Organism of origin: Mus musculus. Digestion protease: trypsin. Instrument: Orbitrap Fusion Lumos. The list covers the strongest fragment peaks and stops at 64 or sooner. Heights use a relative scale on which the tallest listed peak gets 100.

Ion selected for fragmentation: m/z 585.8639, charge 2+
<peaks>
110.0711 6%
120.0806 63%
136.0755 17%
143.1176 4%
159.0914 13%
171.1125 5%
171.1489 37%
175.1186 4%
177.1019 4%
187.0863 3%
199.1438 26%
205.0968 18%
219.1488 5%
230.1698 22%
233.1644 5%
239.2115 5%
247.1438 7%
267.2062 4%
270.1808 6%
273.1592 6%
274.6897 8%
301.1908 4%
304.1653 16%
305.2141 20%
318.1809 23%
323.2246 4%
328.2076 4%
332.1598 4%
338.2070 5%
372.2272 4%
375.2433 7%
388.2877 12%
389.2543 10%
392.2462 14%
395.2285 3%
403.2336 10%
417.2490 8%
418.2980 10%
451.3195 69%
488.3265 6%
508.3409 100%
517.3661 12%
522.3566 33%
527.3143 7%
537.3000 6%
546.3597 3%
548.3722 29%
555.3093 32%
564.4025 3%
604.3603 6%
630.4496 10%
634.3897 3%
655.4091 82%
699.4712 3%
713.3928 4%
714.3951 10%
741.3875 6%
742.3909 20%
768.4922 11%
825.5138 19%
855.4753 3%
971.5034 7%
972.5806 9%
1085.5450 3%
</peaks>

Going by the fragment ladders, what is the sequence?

The uncharged mass of the precursor at m/z 585.8639 (2+) is 1169.713 Da.

y series, read from the C-terminus, beginning at water plus a proton (19.018):
y1 451.3195: +432.3017 = K(+304.21)
y2 508.3409: +57.0214 = G
y3 655.4091: +147.0682 = F
y4 768.4922: +113.0831 = L/I
y5 825.5138: +57.0216 = G
y6 972.5806: +147.0668 = F
From the end of the y ladder to the whole peptide (MH+): 198.14 = a mass that would fit V + V

Reading the b ions from the N-terminus, with a proton (1.007) as the start:
b2 199.1438: +198.1365 = a mass that would fit V + V
b4 403.2336: +204.0898 = a gap, perhaps F + G

Sequence with mass gaps: {198.1365}FGLFGK(tmtpro). Leu and Ile weigh the same, so both are written L.

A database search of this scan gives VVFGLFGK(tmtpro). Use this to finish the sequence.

VV weighs 198.137, for the gap of 198.1365.
Total: 1169.713 Da calculated, 1169.713 Da from the precursor.

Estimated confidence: almost certain
Ions assigned:
120.0806  Imm-F
143.1176  int(GL-CO)
171.1125  int(GL)
171.1489  a2
177.1019  int(FG-CO)
199.1438  b2
205.0968  int(FG)
219.1488  int(VF-CO)
247.1438  int(VF)
304.1653  int(VFG)
305.2141  cleaved tag
318.1809  int(FGL)
403.2336  b4
417.2490  int(VFGL)
451.3195  y1
508.3409  y2
655.4091  y3
768.4922  y4
825.5138  y5
972.5806  y6